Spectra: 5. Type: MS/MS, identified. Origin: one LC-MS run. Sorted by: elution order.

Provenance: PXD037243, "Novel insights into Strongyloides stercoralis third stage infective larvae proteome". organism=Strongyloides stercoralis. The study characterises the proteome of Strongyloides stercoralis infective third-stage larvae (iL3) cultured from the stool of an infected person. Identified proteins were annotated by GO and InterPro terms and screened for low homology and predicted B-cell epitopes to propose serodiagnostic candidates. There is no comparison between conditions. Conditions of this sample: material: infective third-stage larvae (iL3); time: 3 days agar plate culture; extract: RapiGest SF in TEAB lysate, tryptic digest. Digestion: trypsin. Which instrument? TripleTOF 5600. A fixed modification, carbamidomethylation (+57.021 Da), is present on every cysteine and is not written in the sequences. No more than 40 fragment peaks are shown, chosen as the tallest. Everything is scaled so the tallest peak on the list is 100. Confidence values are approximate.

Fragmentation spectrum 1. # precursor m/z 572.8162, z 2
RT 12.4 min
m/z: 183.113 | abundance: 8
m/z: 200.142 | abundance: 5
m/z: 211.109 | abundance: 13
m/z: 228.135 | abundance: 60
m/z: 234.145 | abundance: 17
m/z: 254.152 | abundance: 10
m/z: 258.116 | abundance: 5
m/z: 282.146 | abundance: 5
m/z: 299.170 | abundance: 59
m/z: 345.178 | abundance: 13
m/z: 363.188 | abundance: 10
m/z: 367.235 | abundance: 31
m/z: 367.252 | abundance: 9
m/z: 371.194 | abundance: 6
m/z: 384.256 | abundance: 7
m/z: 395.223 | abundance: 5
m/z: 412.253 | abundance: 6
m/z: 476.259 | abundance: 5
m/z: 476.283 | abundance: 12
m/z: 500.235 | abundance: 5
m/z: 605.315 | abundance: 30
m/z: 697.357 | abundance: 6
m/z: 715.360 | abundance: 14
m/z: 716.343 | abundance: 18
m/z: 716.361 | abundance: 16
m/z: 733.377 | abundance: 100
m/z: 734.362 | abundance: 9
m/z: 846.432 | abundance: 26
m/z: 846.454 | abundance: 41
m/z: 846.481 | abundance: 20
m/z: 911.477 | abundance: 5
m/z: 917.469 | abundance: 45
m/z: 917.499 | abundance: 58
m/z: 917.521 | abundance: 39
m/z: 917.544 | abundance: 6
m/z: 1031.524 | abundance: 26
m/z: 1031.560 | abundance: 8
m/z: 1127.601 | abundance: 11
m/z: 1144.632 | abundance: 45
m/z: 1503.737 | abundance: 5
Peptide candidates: {"LNAIQELESK": "very high, 99%"}
Mods: none
Mass error: +3.7 ppm
Cleavages seen: 7 of 9
Organism: Strongyloides stercoralis
Observed mass: 1143.618 Da
Ions assigned:
m/z: 183.113 | abundance: 8 | label: ?
m/z: 200.142 | abundance: 5 | label: a2
m/z: 211.109 | abundance: 13 | label: b2-NH3
m/z: 228.135 | abundance: 60 | label: b2
m/z: 234.145 | abundance: 17 | label: y2
m/z: 254.152 | abundance: 10 | label: ?
m/z: 258.116 | abundance: 5 | label: ?
m/z: 282.146 | abundance: 5 | label: b3-NH3
m/z: 299.170 | abundance: 59 | label: b3
m/z: 345.178 | abundance: 13 | label: y3-H2O
m/z: 363.188 | abundance: 10 | label: y3
m/z: 367.235 | abundance: 31 | label: ?
m/z: 367.252 | abundance: 9 | label: ?
m/z: 371.194 | abundance: 6 | label: internal IQE
m/z: 384.256 | abundance: 7 | label: ?
m/z: 395.223 | abundance: 5 | label: b4-NH3
m/z: 412.253 | abundance: 6 | label: b4
m/z: 476.259 | abundance: 5 | label: ?
m/z: 476.283 | abundance: 12 | label: ?
m/z: 500.235 | abundance: 5 | label: internal QELE
m/z: 605.315 | abundance: 30 | label: y5
m/z: 697.357 | abundance: 6 | label: ?
m/z: 715.360 | abundance: 14 | label: y6-H2O
m/z: 716.343 | abundance: 18 | label: y6-NH3
m/z: 716.361 | abundance: 16 | label: ?
m/z: 733.377 | abundance: 100 | label: y6
m/z: 734.362 | abundance: 9 | label: ?
m/z: 846.432 | abundance: 26 | label: ?
m/z: 846.454 | abundance: 41 | label: y7
m/z: 846.481 | abundance: 20 | label: ?
m/z: 911.477 | abundance: 5 | label: b8
m/z: 917.469 | abundance: 45 | label: ?
m/z: 917.499 | abundance: 58 | label: y8
m/z: 917.521 | abundance: 39 | label: ?
m/z: 917.544 | abundance: 6 | label: ?
m/z: 1031.524 | abundance: 26 | label: y9
m/z: 1031.560 | abundance: 8 | label: ?
m/z: 1127.601 | abundance: 11 | label: ?
m/z: 1144.632 | abundance: 45 | label: ?
m/z: 1503.737 | abundance: 5 | label: ?

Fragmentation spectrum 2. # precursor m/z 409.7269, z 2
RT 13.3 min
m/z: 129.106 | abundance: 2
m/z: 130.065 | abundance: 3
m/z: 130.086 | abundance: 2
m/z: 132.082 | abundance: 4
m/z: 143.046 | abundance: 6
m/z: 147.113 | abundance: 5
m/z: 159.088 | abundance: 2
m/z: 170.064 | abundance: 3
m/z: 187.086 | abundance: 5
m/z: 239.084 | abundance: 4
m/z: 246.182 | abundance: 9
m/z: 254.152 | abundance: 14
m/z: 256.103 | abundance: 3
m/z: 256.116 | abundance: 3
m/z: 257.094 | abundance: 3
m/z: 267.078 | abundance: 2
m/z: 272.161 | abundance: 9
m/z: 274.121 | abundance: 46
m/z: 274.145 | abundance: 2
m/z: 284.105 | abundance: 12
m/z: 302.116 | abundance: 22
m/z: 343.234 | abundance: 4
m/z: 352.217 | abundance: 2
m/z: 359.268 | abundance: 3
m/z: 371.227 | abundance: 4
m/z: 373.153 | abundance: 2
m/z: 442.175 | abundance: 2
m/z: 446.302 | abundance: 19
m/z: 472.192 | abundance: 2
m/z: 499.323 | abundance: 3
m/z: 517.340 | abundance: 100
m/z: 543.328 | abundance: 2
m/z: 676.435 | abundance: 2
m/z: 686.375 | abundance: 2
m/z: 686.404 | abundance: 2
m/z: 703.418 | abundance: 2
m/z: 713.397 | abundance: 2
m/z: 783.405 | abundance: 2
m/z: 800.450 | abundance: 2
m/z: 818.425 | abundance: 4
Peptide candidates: {"DWASLVK": "very high, 99%"}
Mods: none
Mass error: +7.1 ppm
Cleavages seen: 6 of 6
Organism: Strongyloides stercoralis
Observed mass: 817.439 Da
Ions assigned:
m/z: 129.106 | abundance: 2 | label: ?
m/z: 130.065 | abundance: 3 | label: ?
m/z: 130.086 | abundance: 2 | label: y1-NH3
m/z: 132.082 | abundance: 4 | label: ?
m/z: 143.046 | abundance: 6 | label: ?
m/z: 147.113 | abundance: 5 | label: y1
m/z: 159.088 | abundance: 2 | label: ?
m/z: 170.064 | abundance: 3 | label: ?
m/z: 187.086 | abundance: 5 | label: ?
m/z: 239.084 | abundance: 4 | label: ?
m/z: 246.182 | abundance: 9 | label: y2
m/z: 254.152 | abundance: 14 | label: internal ASL-H2O
m/z: 256.103 | abundance: 3 | label: ?
m/z: 256.116 | abundance: 3 | label: ?
m/z: 257.094 | abundance: 3 | label: ?
m/z: 267.078 | abundance: 2 | label: ?
m/z: 272.161 | abundance: 9 | label: internal ASL
m/z: 274.121 | abundance: 46 | label: a2
m/z: 274.145 | abundance: 2 | label: ?
m/z: 284.105 | abundance: 12 | label: b2-H2O
m/z: 302.116 | abundance: 22 | label: b2
m/z: 343.234 | abundance: 4 | label: ?
m/z: 352.217 | abundance: 2 | label: y6^2+
m/z: 359.268 | abundance: 3 | label: y3
m/z: 371.227 | abundance: 4 | label: ?
m/z: 373.153 | abundance: 2 | label: b3
m/z: 442.175 | abundance: 2 | label: b4-H2O
m/z: 446.302 | abundance: 19 | label: y4
m/z: 472.192 | abundance: 2 | label: ?
m/z: 499.323 | abundance: 3 | label: y5-H2O
m/z: 517.340 | abundance: 100 | label: y5
m/z: 543.328 | abundance: 2 | label: ?
m/z: 676.435 | abundance: 2 | label: ?
m/z: 686.375 | abundance: 2 | label: ?
m/z: 686.404 | abundance: 2 | label: y6-NH3
m/z: 703.418 | abundance: 2 | label: y6
m/z: 713.397 | abundance: 2 | label: ?
m/z: 783.405 | abundance: 2 | label: ?
m/z: 800.450 | abundance: 2 | label: ?
m/z: 818.425 | abundance: 4 | label: ?

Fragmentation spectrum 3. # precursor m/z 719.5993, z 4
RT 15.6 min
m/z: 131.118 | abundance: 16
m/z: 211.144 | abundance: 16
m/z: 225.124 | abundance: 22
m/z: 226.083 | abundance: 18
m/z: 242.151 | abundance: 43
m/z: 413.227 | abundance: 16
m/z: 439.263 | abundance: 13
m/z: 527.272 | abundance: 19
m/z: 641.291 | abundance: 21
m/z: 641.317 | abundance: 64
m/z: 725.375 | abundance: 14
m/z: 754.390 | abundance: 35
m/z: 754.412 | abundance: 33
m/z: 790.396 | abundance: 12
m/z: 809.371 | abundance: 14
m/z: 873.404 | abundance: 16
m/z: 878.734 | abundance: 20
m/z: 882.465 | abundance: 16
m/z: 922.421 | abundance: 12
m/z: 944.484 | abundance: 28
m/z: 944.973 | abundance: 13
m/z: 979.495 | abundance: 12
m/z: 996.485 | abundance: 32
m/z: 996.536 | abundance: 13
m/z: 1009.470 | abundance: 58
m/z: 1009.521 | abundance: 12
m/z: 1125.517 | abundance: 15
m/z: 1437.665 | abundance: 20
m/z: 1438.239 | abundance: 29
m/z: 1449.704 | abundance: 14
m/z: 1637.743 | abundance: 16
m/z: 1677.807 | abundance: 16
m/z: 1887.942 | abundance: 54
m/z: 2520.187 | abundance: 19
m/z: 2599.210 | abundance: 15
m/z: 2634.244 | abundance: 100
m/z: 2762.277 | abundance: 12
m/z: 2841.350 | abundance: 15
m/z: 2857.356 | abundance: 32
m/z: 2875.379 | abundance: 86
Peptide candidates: {"LQNENTELNHTVEDLENQLNNTHR": "high, 90%"}
Mods: none
Mass error: +6.6 ppm
Cleavages seen: 11 of 23
Organism: Strongyloides stercoralis
Observed mass: 2874.368 Da
Ions assigned:
m/z: 131.118 | abundance: 16 | label: ?
m/z: 211.144 | abundance: 16 | label: ?
m/z: 225.124 | abundance: 22 | label: b2-NH3
m/z: 226.083 | abundance: 18 | label: ?
m/z: 242.151 | abundance: 43 | label: b2
m/z: 413.227 | abundance: 16 | label: y3
m/z: 439.263 | abundance: 13 | label: ?
m/z: 527.272 | abundance: 19 | label: y4
m/z: 641.291 | abundance: 21 | label: ?
m/z: 641.317 | abundance: 64 | label: y5
m/z: 725.375 | abundance: 14 | label: ?
m/z: 754.390 | abundance: 35 | label: y6
m/z: 754.412 | abundance: 33 | label: ?
m/z: 790.396 | abundance: 12 | label: ?
m/z: 809.371 | abundance: 14 | label: ?
m/z: 873.404 | abundance: 16 | label: ?
m/z: 878.734 | abundance: 20 | label: y22^3+
m/z: 882.465 | abundance: 16 | label: y7
m/z: 922.421 | abundance: 12 | label: ?
m/z: 944.484 | abundance: 28 | label: ?
m/z: 944.973 | abundance: 13 | label: ?
m/z: 979.495 | abundance: 12 | label: ?
m/z: 996.485 | abundance: 32 | label: y8
m/z: 996.536 | abundance: 13 | label: ?
m/z: 1009.470 | abundance: 58 | label: ?
m/z: 1009.521 | abundance: 12 | label: ?
m/z: 1125.517 | abundance: 15 | label: y9
m/z: 1437.665 | abundance: 20 | label: ?
m/z: 1438.239 | abundance: 29 | label: ?
m/z: 1449.704 | abundance: 14 | label: ?
m/z: 1637.743 | abundance: 16 | label: b14
m/z: 1677.807 | abundance: 16 | label: ?
m/z: 1887.942 | abundance: 54 | label: ?
m/z: 2520.187 | abundance: 19 | label: y21
m/z: 2599.210 | abundance: 15 | label: ?
m/z: 2634.244 | abundance: 100 | label: y22
m/z: 2762.277 | abundance: 12 | label: y23
m/z: 2841.350 | abundance: 15 | label: ?
m/z: 2857.356 | abundance: 32 | label: ?
m/z: 2875.379 | abundance: 86 | label: precursor

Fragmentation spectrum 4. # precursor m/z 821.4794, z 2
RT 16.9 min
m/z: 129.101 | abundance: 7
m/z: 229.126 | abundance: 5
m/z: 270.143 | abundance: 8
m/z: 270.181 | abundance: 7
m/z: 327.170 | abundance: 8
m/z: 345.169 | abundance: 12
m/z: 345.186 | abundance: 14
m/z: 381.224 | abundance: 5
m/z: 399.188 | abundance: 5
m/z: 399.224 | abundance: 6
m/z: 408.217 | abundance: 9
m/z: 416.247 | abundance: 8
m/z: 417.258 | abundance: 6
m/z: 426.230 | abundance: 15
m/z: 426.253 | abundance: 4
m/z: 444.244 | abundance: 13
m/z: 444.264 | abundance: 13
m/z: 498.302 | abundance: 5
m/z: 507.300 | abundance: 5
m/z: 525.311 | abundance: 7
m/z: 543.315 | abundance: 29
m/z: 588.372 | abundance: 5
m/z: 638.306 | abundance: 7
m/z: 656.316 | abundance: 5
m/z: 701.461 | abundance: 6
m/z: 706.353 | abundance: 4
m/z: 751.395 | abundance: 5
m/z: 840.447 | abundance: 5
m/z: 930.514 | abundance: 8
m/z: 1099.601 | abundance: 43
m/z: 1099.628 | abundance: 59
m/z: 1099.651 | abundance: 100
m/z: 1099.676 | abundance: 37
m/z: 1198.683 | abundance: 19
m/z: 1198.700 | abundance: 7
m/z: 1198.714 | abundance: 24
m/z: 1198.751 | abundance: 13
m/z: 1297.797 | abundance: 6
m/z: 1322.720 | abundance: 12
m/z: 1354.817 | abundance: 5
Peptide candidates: {"SSLGVVPATELGSIAIK": "high, 90%"}
Mods: none
Mass error: +5.7 ppm
Cleavages seen: 6 of 16
Observed mass: 1640.944 Da
Ions assigned:
m/z: 129.101 | abundance: 7 | label: y1-H2O
m/z: 229.126 | abundance: 5 | label: ?
m/z: 270.143 | abundance: 8 | label: b3-H2O
m/z: 270.181 | abundance: 7 | label: internal LGV
m/z: 327.170 | abundance: 8 | label: b4-H2O
m/z: 345.169 | abundance: 12 | label: ?
m/z: 345.186 | abundance: 14 | label: ?
m/z: 381.224 | abundance: 5 | label: ?
m/z: 399.188 | abundance: 5 | label: internal PATE
m/z: 399.224 | abundance: 6 | label: ?
m/z: 408.217 | abundance: 9 | label: ?
m/z: 416.247 | abundance: 8 | label: ?
m/z: 417.258 | abundance: 6 | label: ?
m/z: 426.230 | abundance: 15 | label: b5-H2O
m/z: 426.253 | abundance: 4 | label: ?
m/z: 444.244 | abundance: 13 | label: b5
m/z: 444.264 | abundance: 13 | label: ?
m/z: 498.302 | abundance: 5 | label: ?
m/z: 507.300 | abundance: 5 | label: ?
m/z: 525.311 | abundance: 7 | label: b6-H2O
m/z: 543.315 | abundance: 29 | label: b6
m/z: 588.372 | abundance: 5 | label: y6
m/z: 638.306 | abundance: 7 | label: ?
m/z: 656.316 | abundance: 5 | label: ?
m/z: 701.461 | abundance: 6 | label: y7
m/z: 706.353 | abundance: 4 | label: ?
m/z: 751.395 | abundance: 5 | label: ?
m/z: 840.447 | abundance: 5 | label: ?
m/z: 930.514 | abundance: 8 | label: ?
m/z: 1099.601 | abundance: 43 | label: ?
m/z: 1099.628 | abundance: 59 | label: y11
m/z: 1099.651 | abundance: 100 | label: ?
m/z: 1099.676 | abundance: 37 | label: ?
m/z: 1198.683 | abundance: 19 | label: ?
m/z: 1198.700 | abundance: 7 | label: y12
m/z: 1198.714 | abundance: 24 | label: ?
m/z: 1198.751 | abundance: 13 | label: ?
m/z: 1297.797 | abundance: 6 | label: y13
m/z: 1322.720 | abundance: 12 | label: ?
m/z: 1354.817 | abundance: 5 | label: y14

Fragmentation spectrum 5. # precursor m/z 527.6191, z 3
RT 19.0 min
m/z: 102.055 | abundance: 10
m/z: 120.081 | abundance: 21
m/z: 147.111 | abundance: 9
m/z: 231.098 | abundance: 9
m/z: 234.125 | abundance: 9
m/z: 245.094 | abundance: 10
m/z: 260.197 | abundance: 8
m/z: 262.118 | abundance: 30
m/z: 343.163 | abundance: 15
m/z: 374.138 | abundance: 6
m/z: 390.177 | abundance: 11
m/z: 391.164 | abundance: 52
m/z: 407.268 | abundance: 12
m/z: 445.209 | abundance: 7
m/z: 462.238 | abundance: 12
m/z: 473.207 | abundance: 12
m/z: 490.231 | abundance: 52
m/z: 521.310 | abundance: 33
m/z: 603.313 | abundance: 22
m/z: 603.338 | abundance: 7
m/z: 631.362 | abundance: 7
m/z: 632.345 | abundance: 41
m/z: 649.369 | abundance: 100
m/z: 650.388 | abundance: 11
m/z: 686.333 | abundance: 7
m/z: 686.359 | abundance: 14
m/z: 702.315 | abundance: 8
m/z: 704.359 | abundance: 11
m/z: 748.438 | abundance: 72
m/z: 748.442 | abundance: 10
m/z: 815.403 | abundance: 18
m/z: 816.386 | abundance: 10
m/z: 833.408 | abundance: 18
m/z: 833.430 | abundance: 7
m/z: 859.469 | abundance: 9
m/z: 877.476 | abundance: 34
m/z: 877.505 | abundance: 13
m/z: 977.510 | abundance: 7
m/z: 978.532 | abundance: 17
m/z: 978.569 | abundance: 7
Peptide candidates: {"FNEVITEVQNFIK": "very high, 99%"}
Mods: none
Mass error: +6.9 ppm
Cleavages seen: 11 of 12
Observed mass: 1579.835 Da
Ions assigned:
m/z: 102.055 | abundance: 10 | label: immonium E
m/z: 120.081 | abundance: 21 | label: immonium F
m/z: 147.111 | abundance: 9 | label: y1
m/z: 231.098 | abundance: 9 | label: internal TE
m/z: 234.125 | abundance: 9 | label: a2
m/z: 245.094 | abundance: 10 | label: b2-NH3
m/z: 260.197 | abundance: 8 | label: y2
m/z: 262.118 | abundance: 30 | label: b2
m/z: 343.163 | abundance: 15 | label: internal NEV
m/z: 374.138 | abundance: 6 | label: b3-NH3
m/z: 390.177 | abundance: 11 | label: internal QNF
m/z: 391.164 | abundance: 52 | label: b3
m/z: 407.268 | abundance: 12 | label: y3
m/z: 445.209 | abundance: 7 | label: ?
m/z: 462.238 | abundance: 12 | label: a4
m/z: 473.207 | abundance: 12 | label: b4-NH3
m/z: 490.231 | abundance: 52 | label: b4
m/z: 521.310 | abundance: 33 | label: y4
m/z: 603.313 | abundance: 22 | label: b5
m/z: 603.338 | abundance: 7 | label: ?
m/z: 631.362 | abundance: 7 | label: ?
m/z: 632.345 | abundance: 41 | label: y5-NH3
m/z: 649.369 | abundance: 100 | label: y5
m/z: 650.388 | abundance: 11 | label: ?
m/z: 686.333 | abundance: 7 | label: ?
m/z: 686.359 | abundance: 14 | label: b6-H2O
m/z: 702.315 | abundance: 8 | label: ?
m/z: 704.359 | abundance: 11 | label: b6
m/z: 748.438 | abundance: 72 | label: y6
m/z: 748.442 | abundance: 10 | label: ?
m/z: 815.403 | abundance: 18 | label: b7-H2O
m/z: 816.386 | abundance: 10 | label: b7-NH3
m/z: 833.408 | abundance: 18 | label: b7
m/z: 833.430 | abundance: 7 | label: ?
m/z: 859.469 | abundance: 9 | label: y7-H2O
m/z: 877.476 | abundance: 34 | label: y7
m/z: 877.505 | abundance: 13 | label: ?
m/z: 977.510 | abundance: 7 | label: ?
m/z: 978.532 | abundance: 17 | label: y8
m/z: 978.569 | abundance: 7 | label: ?